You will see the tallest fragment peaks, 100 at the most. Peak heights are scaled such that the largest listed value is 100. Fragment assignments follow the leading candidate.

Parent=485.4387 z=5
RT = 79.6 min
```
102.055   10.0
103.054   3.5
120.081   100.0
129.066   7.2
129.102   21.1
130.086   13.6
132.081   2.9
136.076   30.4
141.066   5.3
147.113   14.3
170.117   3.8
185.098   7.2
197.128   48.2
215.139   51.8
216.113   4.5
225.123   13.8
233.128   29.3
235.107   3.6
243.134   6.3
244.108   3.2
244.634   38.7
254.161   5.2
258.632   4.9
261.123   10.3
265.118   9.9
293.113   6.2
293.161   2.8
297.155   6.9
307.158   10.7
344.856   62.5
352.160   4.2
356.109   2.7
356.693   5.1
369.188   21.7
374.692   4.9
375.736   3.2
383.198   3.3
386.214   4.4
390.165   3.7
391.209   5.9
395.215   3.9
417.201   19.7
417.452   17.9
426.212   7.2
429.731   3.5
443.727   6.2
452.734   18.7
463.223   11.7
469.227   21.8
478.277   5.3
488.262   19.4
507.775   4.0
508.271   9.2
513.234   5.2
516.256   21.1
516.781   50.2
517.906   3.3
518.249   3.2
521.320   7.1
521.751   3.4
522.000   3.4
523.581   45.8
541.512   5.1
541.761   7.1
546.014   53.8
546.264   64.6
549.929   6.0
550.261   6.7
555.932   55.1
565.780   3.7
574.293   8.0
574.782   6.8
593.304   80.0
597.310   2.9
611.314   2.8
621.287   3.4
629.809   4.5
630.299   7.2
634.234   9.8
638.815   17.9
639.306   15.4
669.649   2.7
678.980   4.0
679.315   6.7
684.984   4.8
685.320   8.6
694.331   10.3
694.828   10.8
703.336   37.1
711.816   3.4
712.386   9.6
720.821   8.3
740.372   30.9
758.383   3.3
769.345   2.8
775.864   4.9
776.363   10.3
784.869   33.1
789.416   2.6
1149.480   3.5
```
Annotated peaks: 102.055 (a1), 120.081 (immonium F), 129.102 (y1-H2O), 130.086 (y1-NH3), 136.076 (immonium Y), 147.113 (y1), 215.139 (a2), 216.113 (y4-H2O++), 225.123 (y4++), 233.128 (int PY-CO), 243.134 (b2), 254.161 (int PR), 261.123 (int PY), 265.118 (int YE-CO), 293.113 (int YE), 297.155 (b5-H2O++), 344.856 (y9+++), 369.188 (int PRD), 383.198 (y10+++), 390.165 (int PYE), 395.215 (y7++), 426.212 (y11+++), 469.227 (y12+++), 478.277 (b4-H2O), 507.775 (y9-H2O++), 508.271 (y9-NH3++), 516.256 (int PRDF), 516.781 (y9++), 523.581 (y13+++), 555.932 (y14+++), 565.780 (y10-NH3++), 574.293 (y10++), 593.304 (b5-H2O), 611.314 (b5), 629.809 (y11-H2O++), 630.299 (y11-NH3++), 634.234 (int PYEED), 638.815 (y11++), 694.331 (y12-H2O++), 694.828 (y12-NH3++), 703.336 (y12++), 740.372 (b6-H2O), 758.383 (b6), 775.864 (y13-H2O++), 776.363 (y13-NH3++), 784.869 (y13++), 789.416 (y7)
Interpretation: ELPRDFPYEEDSRPRSQSSK
Probability correct: 0.99
Competing matches: -
Mods: none; Chemical formula: C103H159N31O37; Bonds covered: 11 of 19; Protein's organism: Homo sapiens

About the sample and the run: The sample was taken from Homo sapiens. The proteins had been digested by trypsin. Fragmented using HCD.